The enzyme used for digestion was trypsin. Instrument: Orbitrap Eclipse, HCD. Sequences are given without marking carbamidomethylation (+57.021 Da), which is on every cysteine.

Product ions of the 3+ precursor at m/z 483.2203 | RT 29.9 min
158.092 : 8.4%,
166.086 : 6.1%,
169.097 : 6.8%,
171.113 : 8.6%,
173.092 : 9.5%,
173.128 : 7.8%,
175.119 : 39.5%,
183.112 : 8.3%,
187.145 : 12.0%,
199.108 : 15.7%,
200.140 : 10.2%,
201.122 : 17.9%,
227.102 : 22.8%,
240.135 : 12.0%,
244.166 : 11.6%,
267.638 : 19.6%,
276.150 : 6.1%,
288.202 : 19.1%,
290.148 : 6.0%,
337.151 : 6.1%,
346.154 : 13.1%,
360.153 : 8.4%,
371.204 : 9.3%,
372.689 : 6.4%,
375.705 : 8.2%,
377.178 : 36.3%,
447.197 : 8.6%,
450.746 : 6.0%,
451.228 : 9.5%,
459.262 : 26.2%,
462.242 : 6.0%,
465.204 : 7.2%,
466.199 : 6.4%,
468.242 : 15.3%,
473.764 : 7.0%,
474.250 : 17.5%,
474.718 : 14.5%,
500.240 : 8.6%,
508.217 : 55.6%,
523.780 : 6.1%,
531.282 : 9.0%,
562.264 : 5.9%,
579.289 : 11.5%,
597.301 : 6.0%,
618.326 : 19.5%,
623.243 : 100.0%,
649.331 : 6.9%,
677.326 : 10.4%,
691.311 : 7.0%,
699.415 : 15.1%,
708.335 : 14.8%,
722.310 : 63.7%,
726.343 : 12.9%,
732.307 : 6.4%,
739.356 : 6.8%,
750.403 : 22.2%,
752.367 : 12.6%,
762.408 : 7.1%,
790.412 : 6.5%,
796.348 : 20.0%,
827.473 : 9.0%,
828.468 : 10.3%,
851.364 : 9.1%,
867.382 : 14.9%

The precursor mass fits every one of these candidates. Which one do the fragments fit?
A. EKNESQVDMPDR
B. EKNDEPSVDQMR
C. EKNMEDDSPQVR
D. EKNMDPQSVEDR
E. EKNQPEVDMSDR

It is E, EKNQPEVDMSDR. The b and y ions that match come to 2 for A, 1 for B, 1 for C, 2 for D and 10 for E.

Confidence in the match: 99%
Peak assignments:
y1-NH3: 158.092
y1: 175.119
int(PE-CO): 199.108
int(PE): 227.102
b2-H2O: 240.135
y2: 290.148
y3-NH3: 360.153
int(KNQ): 371.204
y3: 377.178
y8-NH3²⁺: 466.199
b4: 500.240
y4: 508.217
b5-H2O: 579.289
b5: 597.301
y5: 623.243
b6-H2O: 708.335
y6: 722.310
b6: 726.343
y7: 851.364